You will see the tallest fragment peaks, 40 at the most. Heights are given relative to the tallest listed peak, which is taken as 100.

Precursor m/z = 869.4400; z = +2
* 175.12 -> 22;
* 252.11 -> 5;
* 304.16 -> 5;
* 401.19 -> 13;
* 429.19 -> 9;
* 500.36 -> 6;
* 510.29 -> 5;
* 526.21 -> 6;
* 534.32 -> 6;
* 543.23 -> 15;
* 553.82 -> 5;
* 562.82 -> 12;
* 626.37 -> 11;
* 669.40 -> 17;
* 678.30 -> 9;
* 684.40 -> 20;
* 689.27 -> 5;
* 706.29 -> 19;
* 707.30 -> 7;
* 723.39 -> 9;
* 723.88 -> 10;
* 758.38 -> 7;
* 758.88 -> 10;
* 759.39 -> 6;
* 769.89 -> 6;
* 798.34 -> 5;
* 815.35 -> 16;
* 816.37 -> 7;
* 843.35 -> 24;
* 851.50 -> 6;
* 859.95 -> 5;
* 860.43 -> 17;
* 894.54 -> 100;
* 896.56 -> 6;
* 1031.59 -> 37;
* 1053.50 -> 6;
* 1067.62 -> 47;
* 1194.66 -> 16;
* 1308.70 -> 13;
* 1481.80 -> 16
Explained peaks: y1 +R (175.12), y2 +E (304.16), y6 (684.40), y8 +PL (894.54), y9 +H (1031.59), y10 +Y (1194.66), y11 +N (1308.70), y12++ +H (723.39), b4 (429.19), b5 +N (543.23), b6 +Y (706.29), b7 +H (843.35), b5-NH3 (526.21), b6-NH3 (689.27), a4 (401.19), a6 (678.30), a7 (815.35), parent-H2O++ (859.95), parent-NH3++ (860.43), HN internal (252.11), PVALE internal (510.29)
Best match: YGAHNYHPLPVALER with an M+1 precursor
Confidence in the match: highly likely
Alternative assignments: -
Modified residues: none; Elemental formula: C80H117N23O21; Calculated monoisotopic mass: 1735.8794 Da; Share of listed intensity explained: 66%; Protein: Ornithine aminotransferase, mitochondrial (OAT, P04181); Organism: Homo sapiens; Precursor neutral mass: 1736.865 Da (M+1 peak); Residues the ladder does not order: Y1-A3, P8-L9, P10-L13

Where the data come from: The analysed material came from Homo sapiens. Proteolysis: trypsin. Fragment ions were generated by HCD.